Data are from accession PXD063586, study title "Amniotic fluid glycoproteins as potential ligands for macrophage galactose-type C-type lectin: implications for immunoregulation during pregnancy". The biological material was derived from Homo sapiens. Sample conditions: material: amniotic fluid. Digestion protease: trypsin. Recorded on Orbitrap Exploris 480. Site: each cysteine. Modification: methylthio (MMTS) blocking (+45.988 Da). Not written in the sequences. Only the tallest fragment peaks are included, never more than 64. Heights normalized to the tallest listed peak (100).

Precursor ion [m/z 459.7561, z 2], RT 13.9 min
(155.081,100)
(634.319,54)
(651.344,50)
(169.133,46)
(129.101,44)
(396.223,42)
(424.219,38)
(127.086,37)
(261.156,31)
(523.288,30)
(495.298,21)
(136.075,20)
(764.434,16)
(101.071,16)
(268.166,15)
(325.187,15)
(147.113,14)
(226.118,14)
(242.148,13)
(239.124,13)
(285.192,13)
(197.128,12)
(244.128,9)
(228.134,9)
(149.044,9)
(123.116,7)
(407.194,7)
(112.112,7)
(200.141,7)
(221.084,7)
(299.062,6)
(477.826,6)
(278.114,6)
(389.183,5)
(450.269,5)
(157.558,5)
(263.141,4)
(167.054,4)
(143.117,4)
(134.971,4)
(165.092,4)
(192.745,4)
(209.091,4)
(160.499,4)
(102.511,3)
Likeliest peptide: [Delta:H(2)C(2)]-AGLQVYNK 0.90
Modifications: an acetaldehyde adduct on the N-terminus | Monoisotopic mass: 917.4971 Da | Error: +0.6 ppm | Share of listed intensity explained: 75% | Backbone bonds with an ion: 6 of 7 | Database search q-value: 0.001 | Protein match: CD59 glycoprotein (CD59, P13987) | Protein positions: 56-63
Peaks accounted for:
ion	m/z
y1	147.113
y2	261.156
y3	424.219
y4	523.288
y5	651.344
y6	764.434
b2	155.081
b3	268.166
b4	396.223
b5	495.298
y1-H2O	129.101
y2-NH3	244.128
y3-NH3	407.194
y5-NH3	634.319
a2	127.086
internal QV-CO	200.141
internal QV	228.134
internal LQ	242.148
internal VY	263.141
internal YN	278.114
Imm-Q	101.071
Imm-Y	136.075